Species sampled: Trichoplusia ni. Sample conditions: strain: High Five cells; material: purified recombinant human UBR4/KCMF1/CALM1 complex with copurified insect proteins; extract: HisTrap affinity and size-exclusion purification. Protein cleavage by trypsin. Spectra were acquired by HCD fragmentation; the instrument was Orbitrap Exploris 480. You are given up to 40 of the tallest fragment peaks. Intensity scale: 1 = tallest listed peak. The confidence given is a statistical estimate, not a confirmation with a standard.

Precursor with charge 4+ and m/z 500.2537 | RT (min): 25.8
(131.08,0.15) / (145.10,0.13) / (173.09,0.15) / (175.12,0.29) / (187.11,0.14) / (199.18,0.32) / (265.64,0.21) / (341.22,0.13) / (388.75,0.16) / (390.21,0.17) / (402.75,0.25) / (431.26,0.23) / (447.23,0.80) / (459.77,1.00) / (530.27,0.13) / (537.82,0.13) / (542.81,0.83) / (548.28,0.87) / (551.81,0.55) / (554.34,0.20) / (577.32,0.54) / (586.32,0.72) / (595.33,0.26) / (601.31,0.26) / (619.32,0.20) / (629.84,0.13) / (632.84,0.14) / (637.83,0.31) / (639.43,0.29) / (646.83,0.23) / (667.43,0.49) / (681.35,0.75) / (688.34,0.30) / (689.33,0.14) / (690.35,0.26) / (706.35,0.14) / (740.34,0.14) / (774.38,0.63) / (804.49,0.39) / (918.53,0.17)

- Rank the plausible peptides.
  RVLGQLHGGPSSCSATGTNR
Reliability: 99%
Alternatives: none found

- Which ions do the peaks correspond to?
  y1 +R 175.12 | y3 +TN 390.21 | y4 +G 447.23 | y5 +T 548.28 | y6 +A 619.32 | y7 +S 706.35 | b5 554.34 | b6 +L 667.43 | b7 +H 804.49 | b7(2+) 402.75 | b8(2+) +G 431.26 | b9 +G 918.53 | b9(2+) 459.77 | b11(2+) +PS 551.81 | b12(2+) +S 595.33 | b13(2+) +C 646.83 | b14(2+) +S 690.35 | y5-H2O 530.27 | y5-H2O(2+) 265.64 | y6-H2O 601.31 | y7-H2O 688.34 | b11-H2O(2+) 542.81 | b12-H2O(2+) 586.32 | b13-H2O(2+) 637.83 | b14-H2O(2+) 681.35 | a6 639.43 | AT-CO internal 145.10 | AT internal 173.09